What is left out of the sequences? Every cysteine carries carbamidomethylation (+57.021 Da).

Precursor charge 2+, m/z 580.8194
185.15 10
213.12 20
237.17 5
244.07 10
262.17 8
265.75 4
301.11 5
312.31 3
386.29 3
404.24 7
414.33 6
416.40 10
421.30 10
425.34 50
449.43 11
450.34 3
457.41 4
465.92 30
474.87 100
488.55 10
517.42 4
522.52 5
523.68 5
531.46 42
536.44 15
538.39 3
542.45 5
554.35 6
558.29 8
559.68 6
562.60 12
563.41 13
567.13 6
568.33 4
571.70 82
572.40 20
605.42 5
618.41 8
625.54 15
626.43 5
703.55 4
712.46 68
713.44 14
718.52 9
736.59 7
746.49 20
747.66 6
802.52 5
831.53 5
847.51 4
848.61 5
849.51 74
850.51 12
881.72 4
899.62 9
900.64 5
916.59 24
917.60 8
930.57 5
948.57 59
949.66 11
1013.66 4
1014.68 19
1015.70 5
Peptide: VLVHSSIYDK (99%)
Modifications: none
Calculated mass: 1159.6237 Da
Intensity explained: 72%
Observed mass: 1159.624 Da
Order taken from the database: none
Peak identities:
185.15 10 a2
213.12 20 unassigned
237.17 5 unassigned
244.07 10 unassigned
262.17 8 y2
265.75 4 unassigned
301.11 5 unassigned
312.31 3 b3
386.29 3 unassigned
404.24 7 unassigned
414.33 6 unassigned
416.40 10 y7-H2O++
421.30 10 unassigned
425.34 50 y3
449.43 11 b4
450.34 3 b4 iso1
457.41 4 unassigned
465.92 30 y8-H2O++
474.87 100 y8++
488.55 10 unassigned
517.42 4 unassigned
522.52 5 unassigned
523.68 5 unassigned
531.46 42 y9++
536.44 15 b5
538.39 3 y4
542.45 5 unassigned
554.35 6 unassigned
558.29 8 unassigned
559.68 6 unassigned
562.60 12 unassigned
563.41 13 unassigned
567.13 6 unassigned
568.33 4 unassigned
571.70 82 prec-H2O++
572.40 20 unassigned
605.42 5 b6-H2O
618.41 8 unassigned
625.54 15 y5
626.43 5 y5 iso1
703.55 4 unassigned
712.46 68 y6
713.44 14 y6 iso1
718.52 9 b7-H2O
736.59 7 b7
746.49 20 unassigned
747.66 6 unassigned
802.52 5 unassigned
831.53 5 y7-H2O
847.51 4 unassigned
848.61 5 unassigned
849.51 74 y7
850.51 12 y7 iso1
881.72 4 b8-H2O
899.62 9 b8
900.64 5 b8 iso1
916.59 24 unassigned
917.60 8 unassigned
930.57 5 y8-H2O
948.57 59 y8
949.66 11 y8 iso1
1013.66 4 unassigned
1014.68 19 b9
1015.70 5 b9 iso1

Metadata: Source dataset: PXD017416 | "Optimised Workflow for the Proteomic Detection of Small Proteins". The biological material was derived from Bacillus subtilis subsp. subtilis str. 168. Conditions of this sample: strain: 168 trp+; material: cells; extract: trypsin digest; method: LTQ Orbitrap Elite, CID. Peptides were generated by digestion with trypsin. Precursor fragmentation: CID. Expect fragment mass errors of up to 0.5 m/z.